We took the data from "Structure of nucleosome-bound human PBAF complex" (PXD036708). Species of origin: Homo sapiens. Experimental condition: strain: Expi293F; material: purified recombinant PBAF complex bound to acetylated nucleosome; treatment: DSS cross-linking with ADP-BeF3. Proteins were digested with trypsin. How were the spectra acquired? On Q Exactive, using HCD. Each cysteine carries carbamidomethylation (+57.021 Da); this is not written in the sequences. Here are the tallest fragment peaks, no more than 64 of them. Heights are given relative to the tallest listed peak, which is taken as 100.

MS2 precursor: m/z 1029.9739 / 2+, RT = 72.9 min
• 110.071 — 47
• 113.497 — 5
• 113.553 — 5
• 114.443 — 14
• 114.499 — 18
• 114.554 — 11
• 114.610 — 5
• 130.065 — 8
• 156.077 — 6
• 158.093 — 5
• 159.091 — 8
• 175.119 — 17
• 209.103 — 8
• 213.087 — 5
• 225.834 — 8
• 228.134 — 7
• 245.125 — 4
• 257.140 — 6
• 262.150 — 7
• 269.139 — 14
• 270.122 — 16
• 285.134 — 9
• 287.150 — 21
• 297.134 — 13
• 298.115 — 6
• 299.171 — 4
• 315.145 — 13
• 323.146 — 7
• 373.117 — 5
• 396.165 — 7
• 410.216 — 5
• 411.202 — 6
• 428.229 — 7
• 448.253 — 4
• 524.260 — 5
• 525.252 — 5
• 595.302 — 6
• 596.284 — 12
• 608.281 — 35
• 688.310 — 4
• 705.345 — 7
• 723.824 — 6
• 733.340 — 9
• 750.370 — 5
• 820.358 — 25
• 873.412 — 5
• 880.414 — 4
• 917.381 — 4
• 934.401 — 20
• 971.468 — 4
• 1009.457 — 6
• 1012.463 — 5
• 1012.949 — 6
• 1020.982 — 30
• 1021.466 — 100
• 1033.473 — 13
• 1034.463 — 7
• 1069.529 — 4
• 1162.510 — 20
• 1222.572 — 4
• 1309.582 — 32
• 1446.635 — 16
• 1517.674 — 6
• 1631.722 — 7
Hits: {"QWLNAHFEVNPDCSVSR": 0.99}
Modified residues: only the fixed ones; Molecular formula: C89H131N27O28S; Calculated monoisotopic mass: 2057.9378 Da; Explained intensity: 74%; Bonds covered: 13 of 16; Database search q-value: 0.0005; Source protein: AT-rich interactive domain-containing protein 2 (ARID2, Q68CP9); Neutral mass: 2057.933 Da
Matched peaks:
* 175.119 = y1
* 262.150 = y2
* 448.253 = y4
* 608.281 = y5
* 820.358 = y7
* 934.401 = y8
* 1033.473 = y9
* 1162.510 = y10
* 1309.582 = y11
* 1446.635 = y12
* 723.824 = y12^2
* 1517.674 = y13
* 1631.722 = y14
* 315.145 = b2
* 428.229 = b3
* 750.370 = b6
* 158.093 = y1-NH3
* 245.125 = y2-NH3
* 917.381 = y8-NH3
* 297.134 = b2-H2O
* 298.115 = b2-NH3
* 410.216 = b3-H2O
* 411.202 = b3-NH3
* 524.260 = b4-H2O
* 595.302 = b5-H2O
* 596.284 = b5-NH3
* 733.340 = b6-NH3
* 880.414 = b7-NH3
* 1009.457 = b8-NH3
* 1222.572 = b10-NH3
* 287.150 = a2
* 1021.466 = p-NH3^2
* 209.103 = int. AH
* 213.087 = int. PD
* 228.134 = int. LN
* 257.140 = int. HF-CO
* 285.134 = int. HF
* 299.171 = int. LNA
* 323.146 = int. NAH
* 373.117 = int. PDC
* 110.071 = imm H
* 159.091 = imm W